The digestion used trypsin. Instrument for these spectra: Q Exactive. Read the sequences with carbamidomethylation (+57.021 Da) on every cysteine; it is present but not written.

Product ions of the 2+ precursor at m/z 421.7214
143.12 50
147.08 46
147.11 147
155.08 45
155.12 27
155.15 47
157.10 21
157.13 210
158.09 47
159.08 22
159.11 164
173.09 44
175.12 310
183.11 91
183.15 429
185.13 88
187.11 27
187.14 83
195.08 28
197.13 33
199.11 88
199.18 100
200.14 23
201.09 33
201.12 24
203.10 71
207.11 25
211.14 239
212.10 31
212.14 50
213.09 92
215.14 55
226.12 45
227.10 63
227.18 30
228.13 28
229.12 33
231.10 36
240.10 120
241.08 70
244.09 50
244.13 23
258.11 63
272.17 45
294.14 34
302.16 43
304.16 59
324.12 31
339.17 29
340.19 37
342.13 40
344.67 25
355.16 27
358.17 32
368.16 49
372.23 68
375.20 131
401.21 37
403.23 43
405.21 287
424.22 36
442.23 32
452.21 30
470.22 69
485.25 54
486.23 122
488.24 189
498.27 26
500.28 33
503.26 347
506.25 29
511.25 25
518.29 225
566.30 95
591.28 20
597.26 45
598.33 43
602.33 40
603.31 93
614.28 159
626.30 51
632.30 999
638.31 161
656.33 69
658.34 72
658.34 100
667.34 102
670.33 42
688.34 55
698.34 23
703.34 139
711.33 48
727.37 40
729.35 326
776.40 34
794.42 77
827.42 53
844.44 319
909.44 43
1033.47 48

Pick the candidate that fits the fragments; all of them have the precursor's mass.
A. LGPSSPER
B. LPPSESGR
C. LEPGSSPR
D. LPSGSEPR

It's D: LPSGSEPR.

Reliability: strong
What each peak is: {"y1-NH3": 158.09, "y1": 175.12, "a2": 183.15, "b2": 211.14, "y2": 272.17, "y3": 401.21, "b5-H2O": 424.22, "b5": 442.23, "y4": 488.24, "y6-H2O": 614.28, "y6": 632.30, "y7-H2O": 711.33, "y7": 729.35}